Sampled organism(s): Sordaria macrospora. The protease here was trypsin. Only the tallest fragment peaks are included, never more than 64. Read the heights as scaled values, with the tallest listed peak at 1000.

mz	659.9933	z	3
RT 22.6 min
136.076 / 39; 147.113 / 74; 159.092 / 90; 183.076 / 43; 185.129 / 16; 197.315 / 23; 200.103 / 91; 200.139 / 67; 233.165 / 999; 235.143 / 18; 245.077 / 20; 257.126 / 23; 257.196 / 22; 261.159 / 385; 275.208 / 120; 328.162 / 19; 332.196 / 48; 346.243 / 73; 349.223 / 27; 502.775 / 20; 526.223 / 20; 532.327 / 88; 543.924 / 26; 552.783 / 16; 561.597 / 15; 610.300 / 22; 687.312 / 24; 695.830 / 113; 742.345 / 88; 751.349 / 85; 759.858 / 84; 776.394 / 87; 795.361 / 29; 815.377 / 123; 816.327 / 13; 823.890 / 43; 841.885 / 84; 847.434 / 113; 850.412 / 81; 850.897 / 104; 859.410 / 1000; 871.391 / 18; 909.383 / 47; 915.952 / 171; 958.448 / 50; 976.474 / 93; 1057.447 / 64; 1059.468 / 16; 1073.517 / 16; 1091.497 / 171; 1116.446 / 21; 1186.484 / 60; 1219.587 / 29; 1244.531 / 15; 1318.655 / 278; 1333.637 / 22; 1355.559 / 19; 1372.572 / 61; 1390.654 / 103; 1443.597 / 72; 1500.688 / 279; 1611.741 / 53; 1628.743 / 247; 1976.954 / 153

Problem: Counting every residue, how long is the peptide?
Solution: 17 residues in total.

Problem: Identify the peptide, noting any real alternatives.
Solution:
- FLAQQGNKDEADEWAKK | secure, 99%

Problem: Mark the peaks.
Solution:
ion	m/z
y1	147.113
immonium W	159.092
int. LA	185.129
int. AQ	200.103
int. AK	200.139
a2	233.165
int. DE	245.077
int. QQ	257.126
y2-H2O	257.196
b2	261.159
y2	275.208
int. AQQ	328.162
b3	332.196
y3	346.243
y4	532.327
y10(2+)	610.300
y12-NH3(2+)	687.312
y12(2+)	695.830
b7-NH3	742.345
y13-NH3(2+)	751.349
y13(2+)	759.858
y6	776.394
y14-NH3(2+)	815.377
y14(2+)	823.890
y7	847.434
y15-H2O(2+)	850.412
y15-NH3(2+)	850.897
y15(2+)	859.410
y16(2+)	915.952
y8	976.474
y9	1091.497
y10	1219.587
y11	1333.637
y12	1390.654
y13-H2O	1500.688

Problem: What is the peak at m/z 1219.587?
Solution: The ion at m/z 1219.587 is y10, corresponding to the last 10 residues (KDEADEWAKK), charge 1+.

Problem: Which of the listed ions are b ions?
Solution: b2 and b3.

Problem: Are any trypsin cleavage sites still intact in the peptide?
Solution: The count is 2, after K8 and K16.